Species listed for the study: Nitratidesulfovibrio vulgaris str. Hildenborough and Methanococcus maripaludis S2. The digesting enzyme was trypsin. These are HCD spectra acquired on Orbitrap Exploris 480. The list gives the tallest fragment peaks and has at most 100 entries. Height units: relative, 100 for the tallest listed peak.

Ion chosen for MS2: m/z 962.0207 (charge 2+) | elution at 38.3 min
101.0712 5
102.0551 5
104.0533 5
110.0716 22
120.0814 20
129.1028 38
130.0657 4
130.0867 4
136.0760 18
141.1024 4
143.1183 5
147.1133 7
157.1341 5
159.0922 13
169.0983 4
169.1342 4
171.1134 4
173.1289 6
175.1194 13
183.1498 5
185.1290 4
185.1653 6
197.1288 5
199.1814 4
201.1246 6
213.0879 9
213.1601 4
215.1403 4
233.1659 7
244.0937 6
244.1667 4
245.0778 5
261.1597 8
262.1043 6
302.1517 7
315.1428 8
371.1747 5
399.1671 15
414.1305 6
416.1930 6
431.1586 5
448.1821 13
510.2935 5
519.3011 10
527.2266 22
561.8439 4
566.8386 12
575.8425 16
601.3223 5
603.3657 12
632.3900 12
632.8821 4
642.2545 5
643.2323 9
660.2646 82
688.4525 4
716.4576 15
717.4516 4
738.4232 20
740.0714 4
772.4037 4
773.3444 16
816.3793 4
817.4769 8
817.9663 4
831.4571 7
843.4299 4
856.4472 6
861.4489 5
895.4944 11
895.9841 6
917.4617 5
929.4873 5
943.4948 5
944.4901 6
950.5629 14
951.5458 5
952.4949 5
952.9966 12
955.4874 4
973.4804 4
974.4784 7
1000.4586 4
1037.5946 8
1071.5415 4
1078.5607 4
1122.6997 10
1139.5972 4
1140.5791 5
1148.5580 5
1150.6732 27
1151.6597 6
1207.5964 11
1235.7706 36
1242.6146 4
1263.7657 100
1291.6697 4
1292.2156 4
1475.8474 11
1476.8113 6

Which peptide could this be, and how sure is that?
LFVSRLPHSLLPDWQD
Estimated probability: 99%

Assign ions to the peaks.
101.0712 (Q immonium) | 110.0716 (H immonium) | 120.0814 (F immonium) | 159.0922 (W immonium) | 173.1289 (internal-SL-CO) | 201.1246 (internal-SL) | 213.0879 (internal-PD) | 233.1659 (a2) | 244.0937 (y2-H2O) | 245.0778 (y2-NH3) | 261.1597 (b2) | 262.1043 (y2) | 399.1671 (internal-PDW) | 431.1586 (y3-NH3) | 448.1821 (y3) | 510.2935 (b9-H2O++) | 519.3011 (b9++) | 527.2266 (internal-PDWQ) | 566.8386 (b10-H2O++) | 575.8425 (b10++) | 603.3657 (b5) | 632.3900 (b11++) | 642.2545 (y5-H2O) | 643.2323 (y5-NH3) | 660.2646 (y5) | 688.4525 (a6) | 716.4576 (b6) | 738.4232 (b13++) | 773.3444 (y6) | 831.4571 (b14++) | 895.4944 (b15++) | 950.5629 (b8) | 952.9966 (p-H2O++) | 973.4804 (y8) | 1037.5946 (b9) | 1150.6732 (b10) | 1207.5964 (y10) | 1235.7706 (a11) | 1263.7657 (b11) | 1475.8474 (b13)